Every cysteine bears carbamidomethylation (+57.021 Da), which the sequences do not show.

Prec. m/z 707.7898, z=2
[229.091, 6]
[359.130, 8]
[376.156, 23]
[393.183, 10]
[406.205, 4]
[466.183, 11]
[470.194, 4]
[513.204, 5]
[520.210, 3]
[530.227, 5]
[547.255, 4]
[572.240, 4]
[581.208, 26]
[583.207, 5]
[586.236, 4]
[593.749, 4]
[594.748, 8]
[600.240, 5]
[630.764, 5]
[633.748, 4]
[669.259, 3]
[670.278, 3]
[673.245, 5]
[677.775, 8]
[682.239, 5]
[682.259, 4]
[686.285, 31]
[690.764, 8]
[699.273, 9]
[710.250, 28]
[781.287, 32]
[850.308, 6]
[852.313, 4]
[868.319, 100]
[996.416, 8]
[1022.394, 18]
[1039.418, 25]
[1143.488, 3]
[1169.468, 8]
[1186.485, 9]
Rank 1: NNFK[Carbamyl]SAEDCMR (prob. 0.90)
Molecular formula: C55H87N19O21S2 | Calculated mass: 1413.5765 Da | Error: -8.1 ppm | Intensity explained: 71% | Precursor neutral mass: 1413.565 Da | Order taken from the database: C9-R11
Peak assignments:
229.091: b2
359.130: b3-NH3
376.156: b3
406.205: int FK[Carbamyl]S
466.183: y3
520.210: y8++
530.227: b4-NH3
547.255: b4
581.208: y4
593.749: y9++
699.273: precursor-NH3++
710.250: y5
781.287: y6
850.308: y7-H2O
868.319: y7
1022.394: y8-NH3
1039.418: y8
1169.468: y9-NH3
1186.485: y9

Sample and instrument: Conditions of this sample: organism: Macaca fascicularis; material: sperm. enzyme=trypsin. The data come from timsTOF Pro.